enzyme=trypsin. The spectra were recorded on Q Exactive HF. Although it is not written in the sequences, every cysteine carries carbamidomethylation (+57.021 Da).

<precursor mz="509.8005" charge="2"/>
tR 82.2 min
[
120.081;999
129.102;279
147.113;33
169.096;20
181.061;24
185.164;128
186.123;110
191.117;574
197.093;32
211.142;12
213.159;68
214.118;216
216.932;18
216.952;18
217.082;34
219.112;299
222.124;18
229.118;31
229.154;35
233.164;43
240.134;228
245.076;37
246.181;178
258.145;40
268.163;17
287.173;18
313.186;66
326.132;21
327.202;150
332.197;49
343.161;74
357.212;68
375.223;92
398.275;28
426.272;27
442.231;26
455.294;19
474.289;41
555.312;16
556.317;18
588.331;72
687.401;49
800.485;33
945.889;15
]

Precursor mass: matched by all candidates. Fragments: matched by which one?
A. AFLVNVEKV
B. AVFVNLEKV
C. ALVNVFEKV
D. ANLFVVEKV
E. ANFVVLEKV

(A)

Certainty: 99%
Ions assigned: imm. F (120.081) | a2 (191.117) | b2 (219.112) | int(EK-18) (240.134) | int(VN) (214.118) | y2 (246.181) | int(LVN) (327.202) | int(LV-28) (185.164) | int(VN-28) (186.123) | y3 (375.223) | int(NVE) (343.161) | y5 (588.331) | int(LV) (213.159) | y3-18 (357.212) | int(VNV) (313.186) | b3 (332.197) | y6 (687.401) | y4 (474.289) | int(EK) (258.145) | y2-17 (229.154) | y7 (800.485) | int(VE) (229.118) | int(LVNV) (426.272) | int(VNVE) (442.231)